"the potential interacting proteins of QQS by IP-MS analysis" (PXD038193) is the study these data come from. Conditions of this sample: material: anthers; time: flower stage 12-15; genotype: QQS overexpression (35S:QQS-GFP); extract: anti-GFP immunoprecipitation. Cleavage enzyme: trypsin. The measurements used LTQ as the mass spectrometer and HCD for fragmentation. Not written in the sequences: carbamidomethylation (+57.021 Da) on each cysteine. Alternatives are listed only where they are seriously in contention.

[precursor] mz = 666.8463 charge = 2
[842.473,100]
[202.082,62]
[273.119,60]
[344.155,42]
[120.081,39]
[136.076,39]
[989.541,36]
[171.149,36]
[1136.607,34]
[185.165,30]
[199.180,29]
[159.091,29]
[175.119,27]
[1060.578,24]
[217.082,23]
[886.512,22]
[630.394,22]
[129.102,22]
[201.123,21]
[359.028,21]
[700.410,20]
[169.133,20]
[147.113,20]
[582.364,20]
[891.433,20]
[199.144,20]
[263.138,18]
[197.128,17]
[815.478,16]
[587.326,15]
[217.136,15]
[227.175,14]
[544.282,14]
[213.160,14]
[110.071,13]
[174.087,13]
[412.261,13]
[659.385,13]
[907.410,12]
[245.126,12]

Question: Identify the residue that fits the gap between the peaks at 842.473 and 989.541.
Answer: The observed gap, 147.068, agrees with the residue mass of phenylalanine (F), 147.068.

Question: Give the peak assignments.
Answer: 175.119 is y1 +R; 630.394 is y6; 842.473 is y8 +PD; 989.541 is y9 +F; 1060.578 is y10 +A; 202.082 is b2 +NS; 273.119 is b3 +A; 344.155 is b4 +A; 174.087 is a2; 245.126 is a3; 201.123 is internal SL; 120.081 is imm F

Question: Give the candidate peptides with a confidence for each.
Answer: NSAAFPDSLAIAR [confident]

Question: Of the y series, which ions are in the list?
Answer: y1, y6, y8, y9 and y10.

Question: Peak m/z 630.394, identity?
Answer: The ion at m/z 630.394 is y6, corresponding to the last 6 residues (SLAIAR), charge 1+.